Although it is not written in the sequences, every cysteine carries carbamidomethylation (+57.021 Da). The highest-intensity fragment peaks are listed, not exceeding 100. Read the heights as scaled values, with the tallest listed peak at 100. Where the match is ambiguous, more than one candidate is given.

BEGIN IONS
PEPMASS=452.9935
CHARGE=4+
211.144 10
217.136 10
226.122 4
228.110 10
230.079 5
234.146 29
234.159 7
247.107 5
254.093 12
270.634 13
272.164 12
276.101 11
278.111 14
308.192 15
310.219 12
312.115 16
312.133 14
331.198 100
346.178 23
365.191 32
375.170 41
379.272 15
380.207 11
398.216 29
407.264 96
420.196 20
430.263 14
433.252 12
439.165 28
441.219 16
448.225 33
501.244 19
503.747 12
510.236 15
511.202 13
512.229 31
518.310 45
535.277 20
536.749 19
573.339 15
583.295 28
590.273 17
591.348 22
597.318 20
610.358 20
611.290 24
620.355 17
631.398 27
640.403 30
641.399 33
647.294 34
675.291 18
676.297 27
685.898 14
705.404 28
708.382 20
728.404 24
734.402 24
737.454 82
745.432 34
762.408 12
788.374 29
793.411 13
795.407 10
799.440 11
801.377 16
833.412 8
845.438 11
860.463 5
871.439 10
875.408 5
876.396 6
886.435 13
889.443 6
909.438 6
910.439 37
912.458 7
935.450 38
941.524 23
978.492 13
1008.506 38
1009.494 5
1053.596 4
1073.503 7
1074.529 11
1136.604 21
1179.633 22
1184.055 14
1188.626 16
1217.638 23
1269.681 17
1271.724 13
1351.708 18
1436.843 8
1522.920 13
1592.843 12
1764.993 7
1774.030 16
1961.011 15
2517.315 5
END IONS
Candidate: YM[Oxidation]QVHIFHPPLVPSK
Confidence: 0.99
PTMs: oxidation on M2 | Error: +0.3 ppm | Matched intensity: 41% | From protein: Fanconi anemia group A protein homolog (Fanca, Q9JL70) | Organism: Mus musculus | Measured neutral mass: 1807.945 Da
Matched peaks: 234.146 -> y2 | 331.198 -> y3 | 430.263 -> y4 | 640.403 -> y6 | 737.454 -> y7 | 1271.724 -> y11 | 685.898 -> y12^2+ | 439.165 -> b3 | 675.291 -> b5 | 788.374 -> b6 | 935.450 -> b7 | 536.749 -> b8^2+ | 247.107 -> b2-CH4SO | 611.290 -> b5-CH4SO | 871.439 -> b7-CH4SO | 1008.506 -> b8-CH4SO | 647.294 -> a5 | 365.191 -> int QVH | 375.170 -> int M[Oxidation]QV | 398.216 -> int HIF | 407.264 -> int PPLV | 512.229 -> int M[Oxidation]QVH | 535.277 -> int HIFH | 591.348 -> int PPLVPS

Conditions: Derived from Mus musculus. Conditions of this sample: treatment: proximity-dependent biotinylation of Lima1 interactors; extract: anti-biotin antibody enrichment of biotinylated peptides. Enzymatic digestion was performed using trypsin. Instrument | timsTOF Pro. The peak lists were processed by MaxQuant, which moves fragments of known charge to their 1+ m/z.